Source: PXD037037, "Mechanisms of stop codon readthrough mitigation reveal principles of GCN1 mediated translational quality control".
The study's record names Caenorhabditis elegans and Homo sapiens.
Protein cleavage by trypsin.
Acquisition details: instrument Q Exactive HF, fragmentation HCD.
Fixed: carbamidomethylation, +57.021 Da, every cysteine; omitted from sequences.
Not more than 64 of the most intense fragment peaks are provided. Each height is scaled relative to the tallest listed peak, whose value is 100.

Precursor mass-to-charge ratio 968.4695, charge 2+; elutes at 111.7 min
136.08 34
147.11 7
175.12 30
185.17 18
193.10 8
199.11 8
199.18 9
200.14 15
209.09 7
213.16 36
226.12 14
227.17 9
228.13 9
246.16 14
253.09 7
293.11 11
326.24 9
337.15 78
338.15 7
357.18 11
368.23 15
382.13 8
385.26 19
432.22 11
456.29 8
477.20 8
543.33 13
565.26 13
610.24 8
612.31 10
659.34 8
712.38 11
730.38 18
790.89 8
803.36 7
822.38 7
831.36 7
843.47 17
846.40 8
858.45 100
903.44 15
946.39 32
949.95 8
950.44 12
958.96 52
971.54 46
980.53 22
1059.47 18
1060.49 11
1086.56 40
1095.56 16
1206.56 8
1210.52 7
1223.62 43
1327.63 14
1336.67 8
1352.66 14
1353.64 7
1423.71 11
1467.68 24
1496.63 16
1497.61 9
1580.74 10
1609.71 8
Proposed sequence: GYYESLQDHLANIGEAR (very high)
PTMs: none | Elemental formula: C84H126N24O29 | Precursor error: +6.3 ppm | Explained intensity: 25% | Backbone bonds with an ion: 10 of 16 | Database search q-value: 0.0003 | Protein match: Hepatocyte growth factor-regulated tyrosine kinase substrate (hgrs-1, Q17796) | Residues: 461-477 | Organism: Caenorhabditis elegans | Residues whose order the peaks leave open: G1-E4, S5-L6, N12-I13, G14-E15
Ions assigned: imm. Y at 136.08 | y1 at 175.12 | a2 at 193.10 | y2 at 246.16 | int LQD at 357.18 | y4 at 432.22 | y11 2+ at 612.31 | y6 at 659.34 | y13 2+ at 712.38 | y7 at 730.38 | y8 at 843.47 | y9 at 980.53 | y10 at 1095.56 | b10 at 1206.56 | y11 at 1223.62 | y13 at 1423.71